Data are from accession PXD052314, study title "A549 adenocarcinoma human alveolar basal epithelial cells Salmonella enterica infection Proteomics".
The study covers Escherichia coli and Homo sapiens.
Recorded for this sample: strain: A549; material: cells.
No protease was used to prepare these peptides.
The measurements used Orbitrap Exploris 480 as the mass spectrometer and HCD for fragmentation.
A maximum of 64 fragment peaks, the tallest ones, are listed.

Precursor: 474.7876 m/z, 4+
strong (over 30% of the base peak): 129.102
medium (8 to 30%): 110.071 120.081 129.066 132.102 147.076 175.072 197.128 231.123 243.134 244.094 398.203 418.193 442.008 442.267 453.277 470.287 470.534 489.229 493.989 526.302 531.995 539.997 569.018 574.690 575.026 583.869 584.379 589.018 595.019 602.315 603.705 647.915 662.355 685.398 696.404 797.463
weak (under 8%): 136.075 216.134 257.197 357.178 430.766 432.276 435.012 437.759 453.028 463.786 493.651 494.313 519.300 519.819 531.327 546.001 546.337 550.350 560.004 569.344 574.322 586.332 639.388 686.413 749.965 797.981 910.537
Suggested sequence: SSKDAIKKKLTGIKHEL (high)
Calculated monoisotopic mass: 1895.1204 Da
Share of listed intensity explained: 54%
Backbone bonds with an ion: 16 of 16
From protein: Cofilin-1 (CFL1, P23528)
Neutral mass: 1895.121 Da
Order not shown by the fragments: none
Fragment matches: 243.13 y2-H2O, 470.53 parent-NH3++++, 110.07 immonium H, 147.08 a2, 575.03 y15+++ isotope, 489.23 b5, 398.20 y3, 574.69 y15+++, 470.29 parent-H2O++++, 603.71 y16+++, 589.02 b16+++, 583.87 y10++, 418.19 b4, 132.10 y1, 175.07 b2, 526.30 y4, 696.40 y6, 647.92 y11++, 532.00 y14+++, 493.99 y13+++ isotope, 602.32 b6, 453.28 y16++++ isotope, 910.54 y8, 216.13 internal SK, 546.34 b15+++ isotope, 519.82 y9++, 749.97 b14++, 550.35 b10++, 546.00 b15+++, 493.65 y13+++, 257.20 internal KK, 639.39 y5, 432.28 y11+++, 574.32 a6, 453.03 y16++++